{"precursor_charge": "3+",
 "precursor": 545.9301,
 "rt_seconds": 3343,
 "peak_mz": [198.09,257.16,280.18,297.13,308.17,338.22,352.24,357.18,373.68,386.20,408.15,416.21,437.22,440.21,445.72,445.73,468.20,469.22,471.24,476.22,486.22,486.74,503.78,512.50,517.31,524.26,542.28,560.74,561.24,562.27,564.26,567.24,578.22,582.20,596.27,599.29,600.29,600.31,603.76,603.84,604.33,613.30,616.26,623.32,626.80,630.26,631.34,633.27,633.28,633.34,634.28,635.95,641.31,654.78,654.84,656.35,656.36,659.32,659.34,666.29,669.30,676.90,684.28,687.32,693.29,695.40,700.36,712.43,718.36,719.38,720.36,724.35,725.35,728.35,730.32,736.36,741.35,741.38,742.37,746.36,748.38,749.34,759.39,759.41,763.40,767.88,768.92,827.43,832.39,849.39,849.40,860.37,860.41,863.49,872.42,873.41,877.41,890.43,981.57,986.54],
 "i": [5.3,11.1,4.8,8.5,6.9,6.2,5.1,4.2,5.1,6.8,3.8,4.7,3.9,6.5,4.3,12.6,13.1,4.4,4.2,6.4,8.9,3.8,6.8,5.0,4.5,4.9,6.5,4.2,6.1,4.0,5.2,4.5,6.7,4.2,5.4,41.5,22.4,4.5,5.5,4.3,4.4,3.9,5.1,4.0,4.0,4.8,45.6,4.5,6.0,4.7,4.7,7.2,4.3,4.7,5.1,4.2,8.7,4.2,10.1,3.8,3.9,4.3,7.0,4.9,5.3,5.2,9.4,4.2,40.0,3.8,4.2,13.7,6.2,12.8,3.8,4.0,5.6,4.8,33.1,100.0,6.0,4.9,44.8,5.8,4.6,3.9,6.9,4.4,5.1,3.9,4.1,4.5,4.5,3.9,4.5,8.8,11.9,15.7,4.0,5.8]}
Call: GHLSFGFMQDLQQK, good
Modifications: none; Formula: C73H110N20O21S; Error: -11.6 ppm; Share of listed intensity explained: 48%; Cleavages seen: 6 of 13; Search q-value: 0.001; Source protein: Macrosialin (CD68, P34810); Protein positions: 221-234; Termini: one end was not made by the enzyme; Order not shown by the fragments: G1-L3, S4-G6, L11-K14
What each peak is: 280.18 [a3] | 308.17 [b3] | 373.68 [b7++] | 386.20 [y3-NH3] | 445.73 [y7++] | 524.26 [b5-H2O] | 560.74 [b10++] | 599.29 [b6] | 631.34 [y5] | 718.36 [a7] | 728.35 [b7-H2O] | 741.38 [y6-H2O] | 742.37 [y6-NH3] | 746.36 [b7] | 759.39 [y6] | 849.40 [a8] | 872.42 [y7-H2O] | 873.41 [y7-NH3] | 877.41 [b8] | 890.43 [y7]

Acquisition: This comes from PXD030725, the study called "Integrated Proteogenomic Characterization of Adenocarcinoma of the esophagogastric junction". The specimen is from Homo sapiens. Experimental condition: material: esophagogastric junction tissue. The enzyme used for digestion was trypsin. Instrument: autoflex.